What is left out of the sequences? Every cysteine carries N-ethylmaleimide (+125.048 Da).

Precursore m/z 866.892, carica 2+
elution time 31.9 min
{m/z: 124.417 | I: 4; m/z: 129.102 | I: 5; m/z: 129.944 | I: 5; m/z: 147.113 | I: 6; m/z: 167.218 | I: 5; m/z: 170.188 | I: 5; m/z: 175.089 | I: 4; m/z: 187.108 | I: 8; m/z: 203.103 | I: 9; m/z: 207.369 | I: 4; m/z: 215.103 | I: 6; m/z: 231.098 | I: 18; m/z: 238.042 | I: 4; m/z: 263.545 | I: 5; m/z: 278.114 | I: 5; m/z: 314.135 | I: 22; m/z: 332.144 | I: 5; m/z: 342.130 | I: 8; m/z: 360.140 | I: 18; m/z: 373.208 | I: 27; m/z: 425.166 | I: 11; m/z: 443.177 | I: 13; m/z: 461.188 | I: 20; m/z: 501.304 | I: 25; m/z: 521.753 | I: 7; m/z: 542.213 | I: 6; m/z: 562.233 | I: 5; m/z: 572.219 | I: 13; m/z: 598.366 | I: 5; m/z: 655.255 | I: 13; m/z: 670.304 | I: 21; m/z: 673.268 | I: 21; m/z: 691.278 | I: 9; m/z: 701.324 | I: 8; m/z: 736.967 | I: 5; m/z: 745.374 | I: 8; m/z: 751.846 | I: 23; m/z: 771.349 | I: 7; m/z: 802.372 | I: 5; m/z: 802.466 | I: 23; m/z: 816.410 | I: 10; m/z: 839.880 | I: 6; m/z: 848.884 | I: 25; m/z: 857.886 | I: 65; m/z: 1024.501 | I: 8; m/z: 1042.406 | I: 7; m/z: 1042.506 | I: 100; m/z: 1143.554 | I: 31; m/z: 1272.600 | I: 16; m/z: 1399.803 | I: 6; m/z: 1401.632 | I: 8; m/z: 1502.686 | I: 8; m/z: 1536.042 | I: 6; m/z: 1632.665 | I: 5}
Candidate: ETTEETPEAEDKPEK
Estimated confidence: very strong
Modifications: none | Backbone bonds with an ion: 11 of 14 | Measured neutral mass: 1731.769 Da
Matched peaks:
- 147.113: y1
- 373.208: y3
- 501.304: y4
- 745.374: y6
- 816.410: y7
- 1042.506: y9
- 521.753: y9++
- 1143.554: y10
- 1272.600: y11
- 1401.632: y12
- 701.324: y12++
- 1502.686: y13
- 751.846: y13++
- 802.372: y14++
- 231.098: b2
- 332.144: b3
- 461.188: b4
- 691.278: b6
- 129.102: y1-H2O
- 1024.501: y9-H2O
- 314.135: b3-H2O
- 443.177: b4-H2O
- 572.219: b5-H2O
- 673.268: b6-H2O
- 203.103: a2
- 857.886: prec-H2O++
- 342.130: int(TEE-H2O)
- 360.140: int(TEE)
- 542.213: int(PEAED)
- 670.304: int(PEAEDK)

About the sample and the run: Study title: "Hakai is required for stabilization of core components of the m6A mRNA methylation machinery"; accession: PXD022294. The biological material was derived from Drosophila melanogaster. Experimental condition: strain: S2R+; material: cells; genotype: control knockdown (lacZ dsRNA). Peptides were produced with trypsin as the protease. Acquisition: HCD on Q Exactive Plus.